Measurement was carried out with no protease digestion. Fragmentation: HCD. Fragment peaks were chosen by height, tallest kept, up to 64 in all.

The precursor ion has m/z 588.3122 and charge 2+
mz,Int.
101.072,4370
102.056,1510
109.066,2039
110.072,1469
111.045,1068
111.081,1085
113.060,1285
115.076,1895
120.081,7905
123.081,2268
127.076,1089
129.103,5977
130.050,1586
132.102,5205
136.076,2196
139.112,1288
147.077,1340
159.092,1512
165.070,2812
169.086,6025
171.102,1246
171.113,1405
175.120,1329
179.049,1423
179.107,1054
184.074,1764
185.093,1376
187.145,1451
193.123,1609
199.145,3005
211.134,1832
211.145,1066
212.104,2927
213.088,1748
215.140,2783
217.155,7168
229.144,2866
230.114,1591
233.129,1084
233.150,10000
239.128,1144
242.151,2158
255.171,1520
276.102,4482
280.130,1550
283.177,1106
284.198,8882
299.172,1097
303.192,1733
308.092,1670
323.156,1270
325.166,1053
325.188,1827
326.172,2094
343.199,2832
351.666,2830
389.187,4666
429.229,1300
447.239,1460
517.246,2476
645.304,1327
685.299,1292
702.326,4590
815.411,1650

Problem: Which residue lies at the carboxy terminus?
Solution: L/I = leucine or isoleucine.

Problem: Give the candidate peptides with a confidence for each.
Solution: {"M(ox)QIQQGLQTL": 0.99}

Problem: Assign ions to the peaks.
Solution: {"y2": 233.150, "y1": 132.102, "b3": 389.187, "b6": 702.326, "b2": 276.102, "imm(Q)": 101.072, "b2-CH4SO": 212.104, "y3-H2O": 343.199, "y2-H2O": 215.140, "b4": 517.246, "b3-CH4SO": 325.188, "b7": 815.411, "b5": 645.304, "b6-NH3": 685.299, "internal QGL": 299.172}